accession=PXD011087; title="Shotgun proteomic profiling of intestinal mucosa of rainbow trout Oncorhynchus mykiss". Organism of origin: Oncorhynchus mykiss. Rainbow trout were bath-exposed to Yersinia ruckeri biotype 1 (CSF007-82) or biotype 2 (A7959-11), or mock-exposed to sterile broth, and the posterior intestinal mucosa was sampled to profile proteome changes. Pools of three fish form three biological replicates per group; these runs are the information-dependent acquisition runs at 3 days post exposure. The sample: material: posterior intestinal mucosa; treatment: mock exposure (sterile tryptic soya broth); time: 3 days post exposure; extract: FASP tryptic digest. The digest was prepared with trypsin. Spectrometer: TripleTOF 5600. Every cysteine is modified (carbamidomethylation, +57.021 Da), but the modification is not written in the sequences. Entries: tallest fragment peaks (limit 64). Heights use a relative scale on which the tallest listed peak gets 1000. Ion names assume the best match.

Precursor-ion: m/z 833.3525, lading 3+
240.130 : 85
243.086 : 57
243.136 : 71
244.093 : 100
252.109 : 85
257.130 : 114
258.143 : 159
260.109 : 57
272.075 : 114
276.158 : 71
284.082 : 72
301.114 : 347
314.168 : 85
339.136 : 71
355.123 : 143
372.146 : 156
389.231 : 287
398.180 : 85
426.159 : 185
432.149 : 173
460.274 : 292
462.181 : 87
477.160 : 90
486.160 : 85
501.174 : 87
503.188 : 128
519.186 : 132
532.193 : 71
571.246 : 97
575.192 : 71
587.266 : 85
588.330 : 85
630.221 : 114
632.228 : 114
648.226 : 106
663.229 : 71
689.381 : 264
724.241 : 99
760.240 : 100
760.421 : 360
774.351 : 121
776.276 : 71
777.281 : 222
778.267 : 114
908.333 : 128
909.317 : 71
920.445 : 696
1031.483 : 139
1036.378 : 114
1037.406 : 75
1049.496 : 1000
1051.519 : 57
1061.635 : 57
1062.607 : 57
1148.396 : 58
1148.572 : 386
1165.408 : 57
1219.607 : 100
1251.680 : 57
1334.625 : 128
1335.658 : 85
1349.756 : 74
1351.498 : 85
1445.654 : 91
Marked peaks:
m/z 276.158: y2+
m/z 460.274: y4+
m/z 588.330: y5+
m/z 689.381: y6+
m/z 760.421: y7+
m/z 920.445: y8+
m/z 1049.496: y9+
m/z 1148.572: y10+
m/z 1219.607: y11+
m/z 1334.625: y12+
m/z 301.114: b3+
m/z 432.149: b4+
m/z 519.186: b5+
m/z 648.226: b6+
m/z 777.281: b7+
m/z 1036.378: b9+
m/z 258.143: y2-H2O+
m/z 1031.483: y9-H2O+
m/z 1445.654: y13-NH3+
m/z 284.082: b3-NH3+
m/z 501.174: b5-H2O+
m/z 630.221: b6-H2O+
m/z 760.240: b7-NH3+
m/z 243.136: internal-LE
m/z 244.093: internal-QD
m/z 314.168: internal-ALE
m/z 503.188: internal-MQQD
Candidates, best first:
- NADMSEEMQQDAVECATQALEK, 0.99
Precursor error: -2.0 ppm
Matched intensity: 62%
Bonds covered: 16 of 21
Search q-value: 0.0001
Measured neutral mass: 2497.036 Da
Residues the ladder does not order: N1-D3, M8-Q9, A19-L20, E21-K22